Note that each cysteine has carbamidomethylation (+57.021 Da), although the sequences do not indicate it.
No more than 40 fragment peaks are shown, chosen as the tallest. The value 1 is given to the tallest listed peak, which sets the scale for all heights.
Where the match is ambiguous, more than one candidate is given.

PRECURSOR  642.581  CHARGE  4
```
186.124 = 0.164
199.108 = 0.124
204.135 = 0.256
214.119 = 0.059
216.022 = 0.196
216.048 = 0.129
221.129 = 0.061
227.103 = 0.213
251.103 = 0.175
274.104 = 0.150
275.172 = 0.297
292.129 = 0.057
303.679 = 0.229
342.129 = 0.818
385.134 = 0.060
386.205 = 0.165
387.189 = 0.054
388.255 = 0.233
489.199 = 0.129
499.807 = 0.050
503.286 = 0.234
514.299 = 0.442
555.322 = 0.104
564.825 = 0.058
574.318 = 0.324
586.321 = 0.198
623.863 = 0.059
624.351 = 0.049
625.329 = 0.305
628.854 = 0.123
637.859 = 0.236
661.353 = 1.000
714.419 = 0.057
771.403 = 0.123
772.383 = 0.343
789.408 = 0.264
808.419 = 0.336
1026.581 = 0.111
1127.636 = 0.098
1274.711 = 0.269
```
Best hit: KAGETVKVNVTFPEDYQSADLAGK, 0.99
Modified residues: none; Formula: C113H179N29O39; Monoisotopic mass: 2566.2915 Da; Share of listed intensity explained: 78%; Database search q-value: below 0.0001; From protein: Trigger factor (tig, Q8CWZ6); Position in protein: 208-231; Organism: Streptococcus mutans; Precursor neutral mass: 2566.295 Da
Labelled peaks: 186.124 y2-H2O; 199.108 int. PE-CO; 204.135 y2; 214.119 int. VN; 227.103 int. PE; 274.104 int. SAD; 275.172 y3; 292.129 int. YQ; 342.129 int. PED; 386.205 b4; 387.189 int. GETV; 388.255 y4; 489.199 int. FPED; 503.286 y5; 555.322 b11-H2O++; 574.318 y6; 586.321 b6; 628.854 b12-H2O++; 637.859 b12++; 661.353 y7; 714.419 b7; 771.403 y8-H2O; 772.383 y8-NH3; 789.408 y8; 808.419 b15++; 1026.581 b10; 1127.636 b11; 1274.711 b12

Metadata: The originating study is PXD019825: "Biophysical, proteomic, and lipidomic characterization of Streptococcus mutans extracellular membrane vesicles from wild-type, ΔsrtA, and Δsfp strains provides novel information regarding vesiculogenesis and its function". Sample species: Streptococcus mutans serotype C. Conditions of this sample: material: cytoplasmic membrane; medium: Terleckyj defined medium; genotype: wild type. Enzyme: trypsin. Analysis was carried out on Q Exactive HF.